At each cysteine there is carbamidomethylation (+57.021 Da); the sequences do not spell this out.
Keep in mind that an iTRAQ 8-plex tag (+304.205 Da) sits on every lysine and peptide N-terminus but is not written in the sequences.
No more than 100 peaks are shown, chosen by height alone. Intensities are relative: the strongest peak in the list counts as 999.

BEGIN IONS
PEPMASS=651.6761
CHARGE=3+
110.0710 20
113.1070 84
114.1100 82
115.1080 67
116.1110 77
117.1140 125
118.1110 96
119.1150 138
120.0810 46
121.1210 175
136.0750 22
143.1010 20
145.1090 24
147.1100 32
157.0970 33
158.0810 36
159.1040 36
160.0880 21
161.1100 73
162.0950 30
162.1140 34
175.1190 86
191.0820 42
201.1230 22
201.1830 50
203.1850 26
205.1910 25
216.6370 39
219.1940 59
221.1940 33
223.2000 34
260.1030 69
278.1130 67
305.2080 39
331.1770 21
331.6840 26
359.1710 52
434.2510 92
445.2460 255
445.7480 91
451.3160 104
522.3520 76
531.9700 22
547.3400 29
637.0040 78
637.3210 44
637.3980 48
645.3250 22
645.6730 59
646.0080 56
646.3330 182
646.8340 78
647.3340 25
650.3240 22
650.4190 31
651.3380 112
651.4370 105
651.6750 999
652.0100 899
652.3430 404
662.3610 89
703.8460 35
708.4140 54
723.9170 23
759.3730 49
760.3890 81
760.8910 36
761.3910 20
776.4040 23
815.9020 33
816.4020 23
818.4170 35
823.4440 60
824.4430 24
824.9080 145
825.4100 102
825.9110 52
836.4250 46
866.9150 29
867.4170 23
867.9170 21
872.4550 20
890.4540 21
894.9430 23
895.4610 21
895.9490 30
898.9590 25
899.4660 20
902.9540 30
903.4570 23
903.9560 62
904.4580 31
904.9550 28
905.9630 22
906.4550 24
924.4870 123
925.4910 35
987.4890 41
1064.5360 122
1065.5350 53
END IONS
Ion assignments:
- 175.1190: y_1
- 216.6370: y_3^2
- 331.6840: y_5^2
- 776.4040: y_6
- 445.2460: y_7^2
- 646.3330: y_11^2
- 703.8460: y_12^2
- 760.3890: y_13^2
- 434.2510: b_1
- 547.3400: b_2
- 662.3610: b_3
- 836.4250: b_5
- 1064.5360: b_7
- 645.3250: y_5-17
- 759.3730: y_6-17
- 872.4550: y_7-17
- 987.4890: y_8-17
- 637.3210: y_11-18^2
- 818.4170: b_5-18
- 645.6730: precursor-18^3
- 651.6750: precursor^3
- 113.1070: reporter
- 114.1100: reporter
- 115.1080: reporter
- 116.1110: reporter
- 117.1140: reporter
- 118.1110: reporter
- 119.1150: reporter
- 121.1210: reporter
- 445.7480: y_7^2 M+1
- 646.0080: precursor-18^3 M+1
- 646.8340: y_11^2 M+1
- 647.3340: y_11^2 M+2
- 652.0100: precursor^3 M+1
- 652.3430: precursor^3 M+2
- 760.8910: y_13^2 M+1
- 761.3910: y_13^2 M+2
- 1065.5350: b_7 M+1
Best hit: EIDSSLDINTETRR (prob. 0.99)
Formula: C73[13C]7H137N24[15N]O31
Calculated monoisotopic mass: 1952.0118 Da
Explained intensity: 65%
Cleavages seen: 9 of 13
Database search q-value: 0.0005
Protein's organism: Phaeodactylum tricornutum

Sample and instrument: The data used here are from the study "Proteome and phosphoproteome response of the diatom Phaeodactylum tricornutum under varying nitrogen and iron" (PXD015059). In terms of species, the sample is from Phaeodactylum tricornutum. Sample details: material: cells. Cleavage enzyme: trypsin. For these measurements the instrument was LTQ Orbitrap Velos.